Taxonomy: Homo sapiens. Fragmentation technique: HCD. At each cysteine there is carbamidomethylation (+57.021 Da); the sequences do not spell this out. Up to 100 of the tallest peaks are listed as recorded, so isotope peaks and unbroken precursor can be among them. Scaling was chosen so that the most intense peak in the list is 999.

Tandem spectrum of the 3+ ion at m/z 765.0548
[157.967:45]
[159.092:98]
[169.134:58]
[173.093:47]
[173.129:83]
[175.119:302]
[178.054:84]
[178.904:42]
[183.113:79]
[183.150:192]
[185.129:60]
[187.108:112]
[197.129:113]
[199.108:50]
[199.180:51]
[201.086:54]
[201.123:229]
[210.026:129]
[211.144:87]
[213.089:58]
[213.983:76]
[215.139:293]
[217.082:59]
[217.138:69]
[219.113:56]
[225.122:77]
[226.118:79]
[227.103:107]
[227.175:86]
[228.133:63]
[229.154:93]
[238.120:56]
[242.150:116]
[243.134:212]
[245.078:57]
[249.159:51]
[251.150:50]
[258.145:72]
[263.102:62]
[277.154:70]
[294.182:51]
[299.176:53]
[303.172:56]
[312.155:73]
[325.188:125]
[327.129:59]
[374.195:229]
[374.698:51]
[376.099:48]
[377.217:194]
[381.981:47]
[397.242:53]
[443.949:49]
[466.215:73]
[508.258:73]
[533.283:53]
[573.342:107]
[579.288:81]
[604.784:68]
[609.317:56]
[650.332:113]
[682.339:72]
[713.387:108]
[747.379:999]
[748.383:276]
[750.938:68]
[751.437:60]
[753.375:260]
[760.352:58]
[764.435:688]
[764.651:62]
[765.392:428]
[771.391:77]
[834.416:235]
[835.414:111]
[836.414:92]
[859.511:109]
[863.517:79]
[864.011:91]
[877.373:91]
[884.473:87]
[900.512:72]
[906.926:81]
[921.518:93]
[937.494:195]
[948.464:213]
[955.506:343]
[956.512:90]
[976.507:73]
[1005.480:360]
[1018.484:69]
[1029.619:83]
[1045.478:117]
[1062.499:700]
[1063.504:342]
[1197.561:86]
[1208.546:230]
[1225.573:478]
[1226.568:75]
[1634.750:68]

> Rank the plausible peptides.
EISLQEALAIYGGNSPAAMTTR (0.99)

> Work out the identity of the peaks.
int. EA-CO: 173.093
int. IS-CO: 173.129
y1: 175.119
int. IS-H2O: 183.113
int. AL: 185.129
int. EA: 201.086
int. IS: 201.123
a2: 215.139
b2-H2O: 225.122
int. LQ: 242.150
b2: 243.134
int. IY-CO: 249.159
int. IY: 277.154
b3-H2O: 312.155
y7++: 374.195
y7++ iso1: 374.698
y3: 377.217
y9-NH3++: 466.215
y4: 508.258
y5: 579.288
y12-NH3++: 604.784
y6: 650.332
b6-H2O: 682.339
y7: 747.379
y7 iso1: 748.383
b7-H2O: 753.375
b7: 771.391
y8: 834.416
y8 iso1: 835.414
y8 iso2: 836.414
b8: 884.473
b9-H2O: 937.494
y9: 948.464
b9: 955.506
b9 iso1: 956.512
y10: 1005.480
y11-NH3: 1045.478
y11: 1062.499
y11 iso1: 1063.504
y12-NH3: 1208.546
y12: 1225.573
y12 iso1: 1226.568

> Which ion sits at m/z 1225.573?
It is y12 at m/z 1225.573: the last 12 residues (YGGNSPAAMTTR), charge 1+.

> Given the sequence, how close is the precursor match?
The computed m/z is 765.0546; the error is therefore +0.3 ppm.

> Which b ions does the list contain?
b2, b7, b8 and b9.

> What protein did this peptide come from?
Amine oxidase [copper-containing] 3 (AOC3, Q16853), residues 362 to 383.